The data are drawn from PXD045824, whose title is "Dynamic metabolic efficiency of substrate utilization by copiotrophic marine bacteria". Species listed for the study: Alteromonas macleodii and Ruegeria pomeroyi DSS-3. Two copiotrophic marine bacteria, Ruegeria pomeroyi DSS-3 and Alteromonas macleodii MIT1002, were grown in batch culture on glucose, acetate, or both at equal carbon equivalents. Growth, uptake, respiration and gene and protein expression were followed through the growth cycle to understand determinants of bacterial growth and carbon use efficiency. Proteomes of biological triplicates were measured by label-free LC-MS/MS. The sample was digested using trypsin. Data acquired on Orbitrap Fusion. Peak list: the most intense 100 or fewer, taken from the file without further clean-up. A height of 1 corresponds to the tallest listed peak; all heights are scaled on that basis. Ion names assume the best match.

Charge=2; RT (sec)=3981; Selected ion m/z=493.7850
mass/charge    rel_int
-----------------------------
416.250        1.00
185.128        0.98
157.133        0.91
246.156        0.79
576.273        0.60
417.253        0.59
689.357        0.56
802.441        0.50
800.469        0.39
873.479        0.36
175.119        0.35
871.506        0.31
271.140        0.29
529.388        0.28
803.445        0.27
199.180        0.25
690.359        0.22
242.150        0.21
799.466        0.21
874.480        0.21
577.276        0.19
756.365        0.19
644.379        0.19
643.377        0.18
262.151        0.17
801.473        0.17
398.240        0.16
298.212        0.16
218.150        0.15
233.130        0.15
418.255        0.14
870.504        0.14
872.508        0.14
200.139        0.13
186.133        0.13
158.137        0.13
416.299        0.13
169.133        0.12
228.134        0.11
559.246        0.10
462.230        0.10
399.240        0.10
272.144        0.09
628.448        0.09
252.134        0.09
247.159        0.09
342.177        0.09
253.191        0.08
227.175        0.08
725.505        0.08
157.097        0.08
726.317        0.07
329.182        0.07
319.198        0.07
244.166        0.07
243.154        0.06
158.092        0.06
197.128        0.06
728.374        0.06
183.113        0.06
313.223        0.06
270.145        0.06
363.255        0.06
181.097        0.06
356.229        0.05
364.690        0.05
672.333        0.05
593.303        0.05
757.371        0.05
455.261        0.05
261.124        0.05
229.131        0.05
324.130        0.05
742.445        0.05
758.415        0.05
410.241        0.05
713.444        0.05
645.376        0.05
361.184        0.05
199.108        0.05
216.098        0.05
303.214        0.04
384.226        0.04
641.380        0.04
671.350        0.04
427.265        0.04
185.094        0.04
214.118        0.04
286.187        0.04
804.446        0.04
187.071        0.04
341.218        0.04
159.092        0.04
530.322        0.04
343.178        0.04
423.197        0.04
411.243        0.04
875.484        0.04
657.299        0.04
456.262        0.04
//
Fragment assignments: 175.119 (y1 +R) | 246.156 (y2 +A) | 361.184 (y3 +D) | 462.230 (y4 +T) | 576.273 (y5 +N) | 689.357 (y6 +L) | 802.441 (y7 +L) | 873.479 (y8 +A) | 185.128 (b2 +IA) | 298.212 (b3 +L) | 158.092 (y1-NH3) | 229.131 (y2-NH3) | 559.246 (y5-NH3) | 671.350 (y6-H2O) | 672.333 (y6-NH3) | 157.133 (a2) | 187.071 (int DA) | 199.180 (int LL-CO) | 200.139 (int LN-CO) | 216.098 (int NT) | 227.175 (int LL) | 228.134 (int LN) | 329.182 (int LNT) | 158.137 (a2 isotope) | 186.133 (b2 isotope) | 247.159 (y2 isotope) | 577.276 (y5 isotope) | 690.359 (y6 isotope) | 803.445 (y7 isotope) | 804.446 (y7 2nd isotope) | 874.480 (y8 isotope) | 875.484 (y8 2nd isotope)
Possible identities:
* IALLNTDAR [near certain, 99%]
PTMs: none | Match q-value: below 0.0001 | Protein: Iron-sulfur cluster-binding protein (SPO2041, Q5LRT3) | Residues: 602-610 | Observed mass: 985.555 Da | Residues the ladder does not order: none
Probably co-isolated: IAGVNIPTAK [z=2] - 218.150 (y2) | 242.150 (b3) | 319.198 (y3) | 341.218 (b4) | 416.250 (y4) | 455.261 (b5) | 643.377 (y6) | 742.445 (y7) | 799.466 (y8) | 870.504 (y9)